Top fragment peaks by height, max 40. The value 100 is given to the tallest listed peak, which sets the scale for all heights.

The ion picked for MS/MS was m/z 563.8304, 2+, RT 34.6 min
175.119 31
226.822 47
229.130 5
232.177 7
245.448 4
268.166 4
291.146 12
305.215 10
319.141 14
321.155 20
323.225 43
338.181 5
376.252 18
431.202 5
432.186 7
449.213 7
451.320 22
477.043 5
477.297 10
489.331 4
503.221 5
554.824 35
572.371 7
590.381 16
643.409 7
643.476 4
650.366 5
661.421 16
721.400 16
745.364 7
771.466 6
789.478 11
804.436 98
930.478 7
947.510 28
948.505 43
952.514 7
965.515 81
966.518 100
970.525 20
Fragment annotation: 175.119 (y1); 338.181 (y2); 650.366 (y5); 721.400 (y6); 477.297 (b2); 590.381 (b3); 661.421 (b4); 789.478 (b5); 321.155 (y2-NH3); 449.213 (y3-NH3); 572.371 (b3-H2O); 643.409 (b4-H2O); 771.466 (b5-H2O); 554.824 (precursor-H2O++); 305.215 (tag ion)
Rank 1: (tmtpro)-TALAQYR (confidence 0.99)
Mods: a TMTpro tag on the N-terminus; Backbone bonds with an ion: 6 of 6; Neutral mass: 1125.646 Da; Order not fixed by the main ion series: none

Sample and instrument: Digestion enzyme: trypsin. Tandem mass spectra were obtained on Orbitrap Fusion Lumos.